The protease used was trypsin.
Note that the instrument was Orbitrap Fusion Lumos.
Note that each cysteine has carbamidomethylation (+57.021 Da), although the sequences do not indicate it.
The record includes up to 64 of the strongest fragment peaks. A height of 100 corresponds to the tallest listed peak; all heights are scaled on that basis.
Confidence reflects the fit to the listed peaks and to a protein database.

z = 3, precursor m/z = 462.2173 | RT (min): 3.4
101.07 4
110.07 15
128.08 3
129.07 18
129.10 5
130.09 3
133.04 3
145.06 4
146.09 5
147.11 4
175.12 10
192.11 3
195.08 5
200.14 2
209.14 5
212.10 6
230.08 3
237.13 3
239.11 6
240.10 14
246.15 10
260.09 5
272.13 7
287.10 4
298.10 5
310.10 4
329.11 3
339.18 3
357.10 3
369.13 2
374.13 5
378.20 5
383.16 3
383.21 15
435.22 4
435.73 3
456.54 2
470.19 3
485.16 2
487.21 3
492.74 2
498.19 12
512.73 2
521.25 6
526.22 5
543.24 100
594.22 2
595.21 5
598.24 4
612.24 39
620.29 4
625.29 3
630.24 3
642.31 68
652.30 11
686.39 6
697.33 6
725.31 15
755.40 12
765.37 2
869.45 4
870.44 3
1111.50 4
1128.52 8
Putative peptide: QQSGDNLVCHAR - very high, 99%
Molecular formula: C54H89N21O20S
Monoisotopic mass: 1383.6313 Da
Precursor mass error: -0.9 ppm
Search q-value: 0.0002
Observed mass: 1383.630 Da
Residues whose order the peaks leave open: none
Explained peaks: a1 101.07, imm(H) 110.07, imm(C(cam)) 133.04, internal SG 145.06, y1 175.12, y3++ 192.11, internal DN 230.08, b2-H2O 239.11, b2-NH3 240.10, y2 246.15, internal SGD 260.09, y4++ 272.13, internal GDN 287.10, internal CH 298.10, internal CHA 369.13, internal SGDN 374.13, y6++ 378.20, b4-H2O 383.16, y3 383.21, y7++ 435.22, precursor-NH3+++ 456.54, y8++ 492.74, b5-H2O 498.19, y9-NH3++ 512.73, y9++ 521.25, y4-NH3 526.22, y4 543.24, b6-H2O 612.24, y11-NH3++ 620.29, y5-NH3 625.29, b6 630.24, y5 642.31, b7-H2O 725.31, y6 755.40, y7 869.45, y10-NH3 1111.50, y10 1128.52